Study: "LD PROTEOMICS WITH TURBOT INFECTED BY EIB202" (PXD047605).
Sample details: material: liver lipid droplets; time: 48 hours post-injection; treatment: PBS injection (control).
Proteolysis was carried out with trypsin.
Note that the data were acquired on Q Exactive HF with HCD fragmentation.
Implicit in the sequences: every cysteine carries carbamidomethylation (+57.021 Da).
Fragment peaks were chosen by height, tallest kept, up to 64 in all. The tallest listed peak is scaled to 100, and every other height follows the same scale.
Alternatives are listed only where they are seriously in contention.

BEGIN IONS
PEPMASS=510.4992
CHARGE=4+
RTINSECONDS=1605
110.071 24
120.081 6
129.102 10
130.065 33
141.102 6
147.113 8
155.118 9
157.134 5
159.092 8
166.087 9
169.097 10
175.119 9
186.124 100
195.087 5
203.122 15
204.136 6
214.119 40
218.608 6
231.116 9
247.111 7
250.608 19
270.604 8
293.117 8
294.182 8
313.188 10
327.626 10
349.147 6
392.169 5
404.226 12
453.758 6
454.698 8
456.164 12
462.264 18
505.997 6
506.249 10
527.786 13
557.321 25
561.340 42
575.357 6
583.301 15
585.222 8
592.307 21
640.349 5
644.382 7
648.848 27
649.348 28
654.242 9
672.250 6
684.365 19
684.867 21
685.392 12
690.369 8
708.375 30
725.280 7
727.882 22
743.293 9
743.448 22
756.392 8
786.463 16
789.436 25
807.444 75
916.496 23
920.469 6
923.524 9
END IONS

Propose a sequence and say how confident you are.
HGM(+15.99)WGSALEMHTKPWVR 99%

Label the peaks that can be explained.
- 649.348: y10^2+ isotope
- 648.848: y10^2+
- 557.321: y4
- 110.071: immonium H
- 727.882: y12^2+
- 592.307: y9^2+
- 684.867: y11^2+ isotope
- 684.365: y11^2+
- 462.264: y7^2+
- 786.463: y6
- 583.301: y9-18^2+
- 527.786: y8^2+
- 506.249: precursor-18^4+ isotope
- 327.626: b6-18^2+
- 654.242: b6-18
- 175.119: y1
- 923.524: y7
- 743.293: b7
- 756.392: y13^2+
- 585.222: b5
- 159.092: immonium W
- 293.117: b5^2+
- 725.280: b7-18
- 672.250: b6
- 505.997: precursor-18^4+
- 195.087: b2
Looks chimeric with: NVVM(+15.99)PAVFK (2+), giving y1 147.113, b2 214.119, y2 294.182, b3 313.188, y5 561.340, y6 708.375, y7 807.444